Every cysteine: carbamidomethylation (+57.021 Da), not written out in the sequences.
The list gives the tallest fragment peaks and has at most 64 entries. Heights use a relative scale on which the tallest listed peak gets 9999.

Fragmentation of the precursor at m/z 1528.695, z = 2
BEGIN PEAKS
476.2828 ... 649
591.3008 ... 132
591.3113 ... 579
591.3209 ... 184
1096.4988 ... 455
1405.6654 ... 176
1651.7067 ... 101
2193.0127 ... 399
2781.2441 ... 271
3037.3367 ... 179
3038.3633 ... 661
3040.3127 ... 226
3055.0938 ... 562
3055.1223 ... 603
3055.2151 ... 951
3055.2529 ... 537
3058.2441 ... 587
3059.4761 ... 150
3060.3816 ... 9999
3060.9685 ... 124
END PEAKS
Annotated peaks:
y4	476.2828
y5	591.3113
y21++	1096.4988
b13	1405.6654
b15	1651.7067
Match: FECTVIDAAQNGVMDSSSRPNADDSTLR
Confidence in the match: uncertain

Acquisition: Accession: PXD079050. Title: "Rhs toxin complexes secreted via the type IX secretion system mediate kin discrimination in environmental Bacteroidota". The sample comes from Chryseobacterium nematophagum. The sample: material: culture supernatant (secreted proteins); genotype: wild type; time: overnight culture; extract: TCA precipitation. Enzyme used for proteolysis: trypsin. The peptides were measured on timsTOF HT.